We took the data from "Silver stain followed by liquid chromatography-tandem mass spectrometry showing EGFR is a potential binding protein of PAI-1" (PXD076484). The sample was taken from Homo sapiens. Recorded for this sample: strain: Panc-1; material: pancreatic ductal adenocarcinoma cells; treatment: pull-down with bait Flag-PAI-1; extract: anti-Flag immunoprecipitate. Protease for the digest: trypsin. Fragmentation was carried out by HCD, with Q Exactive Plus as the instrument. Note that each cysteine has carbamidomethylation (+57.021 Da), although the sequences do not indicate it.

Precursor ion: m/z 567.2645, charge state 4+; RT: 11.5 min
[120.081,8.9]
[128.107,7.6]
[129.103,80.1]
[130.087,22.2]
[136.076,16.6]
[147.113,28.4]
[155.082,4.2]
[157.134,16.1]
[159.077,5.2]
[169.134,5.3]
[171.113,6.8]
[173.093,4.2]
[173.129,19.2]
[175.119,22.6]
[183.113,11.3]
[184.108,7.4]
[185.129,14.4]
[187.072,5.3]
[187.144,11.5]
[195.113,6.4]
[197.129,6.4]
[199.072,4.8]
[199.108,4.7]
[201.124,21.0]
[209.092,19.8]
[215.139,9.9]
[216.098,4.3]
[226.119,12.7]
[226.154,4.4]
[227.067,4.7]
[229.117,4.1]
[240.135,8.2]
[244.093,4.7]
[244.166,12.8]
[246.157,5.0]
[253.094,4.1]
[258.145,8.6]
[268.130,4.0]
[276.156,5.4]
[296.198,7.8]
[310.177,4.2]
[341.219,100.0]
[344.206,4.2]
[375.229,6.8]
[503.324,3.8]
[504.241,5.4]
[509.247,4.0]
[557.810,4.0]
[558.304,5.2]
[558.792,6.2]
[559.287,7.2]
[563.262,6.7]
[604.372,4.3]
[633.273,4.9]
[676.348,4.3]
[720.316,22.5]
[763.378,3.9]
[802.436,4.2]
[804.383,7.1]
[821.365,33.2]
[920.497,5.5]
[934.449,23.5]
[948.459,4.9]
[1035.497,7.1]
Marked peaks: 147.113 [y1 +K], 276.156 [y2 +E], 375.229 [y3 +V], 503.324 [y4 +K], 604.372 [y5 +T], 129.103 [y1-H2O], 130.087 [y1-NH3], 258.145 [y2-H2O], 802.436 [y7-CH4SO], 226.119 [b2-NH3], 563.262 [b9-H2O^2+], 136.076 [imm Y]
Best candidate: NKEDQYDHLDAADM[Oxidation]TKVEK (highly likely)
PTMs: oxidation on M14 | Explained intensity: 27% | Backbone bonds with an ion: 5 of 18 | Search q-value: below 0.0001 | Source protein: Heat shock 70 kDa protein 4 (HSPA4, P34932) | Position in protein: 718-736 | Species: Homo sapiens | Measured neutral mass: 2265.029 Da